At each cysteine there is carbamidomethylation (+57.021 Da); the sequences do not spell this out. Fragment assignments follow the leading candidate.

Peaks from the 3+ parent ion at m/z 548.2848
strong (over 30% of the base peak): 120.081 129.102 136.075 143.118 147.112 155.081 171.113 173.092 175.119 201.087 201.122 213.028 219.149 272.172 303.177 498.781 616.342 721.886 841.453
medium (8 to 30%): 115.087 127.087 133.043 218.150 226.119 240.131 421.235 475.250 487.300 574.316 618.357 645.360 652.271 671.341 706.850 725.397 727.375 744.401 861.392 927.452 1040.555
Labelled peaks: [(147.11, "y1 +K"), (218.15, "y2 +A"), (475.25, "y4 +EQ"), (574.32, "y5 +V"), (645.36, "y6 +A"), (721.89, "y14 2+"), (201.09, "b2 +AE"), (927.45, "b9"), (129.10, "y1-H2O"), (201.12, "y2-NH3"), (173.09, "a2")]
Assignment: AEAARIEGEAAVEQAK
How sure: fairly confident
PTMs: none
Chemical formula: C68H115N21O26
Monoisotopic mass: 1641.8322 Da
Species: Dreissena polymorpha
Neutral mass: 1641.833 Da
Residues the ladder does not order: A1-E2, A3-E9, E13-Q14

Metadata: The specimen is from Dreissena polymorpha. The proteins underwent trypsin digestion. Which instrument? Q Exactive.